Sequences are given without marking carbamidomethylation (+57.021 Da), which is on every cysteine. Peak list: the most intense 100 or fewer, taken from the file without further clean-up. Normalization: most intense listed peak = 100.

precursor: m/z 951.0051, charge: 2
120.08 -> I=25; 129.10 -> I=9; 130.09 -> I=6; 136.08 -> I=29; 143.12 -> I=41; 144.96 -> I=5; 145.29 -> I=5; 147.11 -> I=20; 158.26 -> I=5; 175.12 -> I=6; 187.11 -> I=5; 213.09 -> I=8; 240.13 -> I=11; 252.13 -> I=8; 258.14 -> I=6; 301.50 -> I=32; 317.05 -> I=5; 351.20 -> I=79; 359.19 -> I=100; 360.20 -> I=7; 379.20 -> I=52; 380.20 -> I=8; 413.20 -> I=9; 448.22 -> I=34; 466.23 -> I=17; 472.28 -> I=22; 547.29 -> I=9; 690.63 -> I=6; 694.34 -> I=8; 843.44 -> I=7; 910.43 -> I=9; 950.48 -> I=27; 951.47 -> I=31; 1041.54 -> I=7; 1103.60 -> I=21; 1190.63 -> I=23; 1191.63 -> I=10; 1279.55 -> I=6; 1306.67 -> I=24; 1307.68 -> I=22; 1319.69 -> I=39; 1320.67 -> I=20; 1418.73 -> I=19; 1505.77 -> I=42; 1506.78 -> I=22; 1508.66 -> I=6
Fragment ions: 147.11 is y1 +K, 359.19 is y3 +PD, 472.28 is y4 +L, 1103.60 is y9, 1190.63 is y10 +S, 1505.77 is y13 +SVE, 129.10 is y1-18, 130.09 is y1-17, 379.20 is b4-17, 466.23 is b5-17, 694.34 is b7-17, 187.11 is int. VS, 213.09 is int. PD, 240.13 is int. AVS-18, 258.14 is int. AVS, 120.08 is imm(F), 360.20 is y3 isotope, 380.20 is b4-17 isotope, 1191.63 is y10 isotope, 1506.78 is y13 isotope
Rank 1: QPAVSVESFIEELLPDK [probable, 90%]
Molecular formula: C86H137N19O29; Precursor error: +6.7 ppm; Explained intensity: 46%; Backbone bonds with an ion: 6 of 16; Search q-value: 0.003; Source protein: Protein PRRC1 (PRRC1, Q5F3I0); Organism: Gallus gallus; Measured neutral mass: 1899.996 Da; Order not fixed by the main ion series: Q1-V4, S5-E7, F9-L13, P15-D16

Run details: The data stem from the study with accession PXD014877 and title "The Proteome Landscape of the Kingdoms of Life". Sample details: organism: Gallus gallus; fraction: high-pH fraction 7. Enzyme used for proteolysis: trypsin. Recorded with HCD fragmentation (instrument: Q Exactive).